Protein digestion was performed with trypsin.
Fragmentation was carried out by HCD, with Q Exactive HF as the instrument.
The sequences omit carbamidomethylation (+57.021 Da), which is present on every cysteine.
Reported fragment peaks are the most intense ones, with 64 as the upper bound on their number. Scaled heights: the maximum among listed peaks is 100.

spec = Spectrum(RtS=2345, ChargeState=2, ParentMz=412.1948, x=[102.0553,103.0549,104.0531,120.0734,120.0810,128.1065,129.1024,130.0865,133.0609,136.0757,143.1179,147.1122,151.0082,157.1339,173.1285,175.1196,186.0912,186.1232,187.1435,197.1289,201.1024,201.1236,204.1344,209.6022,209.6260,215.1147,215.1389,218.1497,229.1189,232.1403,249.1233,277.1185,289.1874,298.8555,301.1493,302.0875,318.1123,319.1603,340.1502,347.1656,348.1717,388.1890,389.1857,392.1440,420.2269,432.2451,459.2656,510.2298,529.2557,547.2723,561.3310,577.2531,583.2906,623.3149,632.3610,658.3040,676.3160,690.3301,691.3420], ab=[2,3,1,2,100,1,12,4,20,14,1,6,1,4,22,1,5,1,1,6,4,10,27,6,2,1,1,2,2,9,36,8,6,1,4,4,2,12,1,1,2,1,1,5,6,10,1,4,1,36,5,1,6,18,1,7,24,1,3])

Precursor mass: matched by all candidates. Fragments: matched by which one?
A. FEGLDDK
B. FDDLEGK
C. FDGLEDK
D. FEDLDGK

Answer: D, FEDLDGK. Tally of matched b and y ions: 4 for A, 3 for B, 2 for C and 8 for D.

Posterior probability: 99%
Fragment ions: 120.0810 imm. F; 249.1233 a(2); 547.2723 y(5); 204.1344 y(2); 676.3160 y(6); 319.1603 y(3); 129.1024 y(1)-H2O; 432.2451 y(4); 201.1236 DL-CO internal; 277.1185 b(2); 658.3040 y(6)-H2O; 147.1122 y(1); 392.1440 b(3); 301.1493 y(3)-H2O; 130.0865 y(1)-NH3; 229.1189 DL internal; 102.0553 imm. E; 186.1232 y(2)-H2O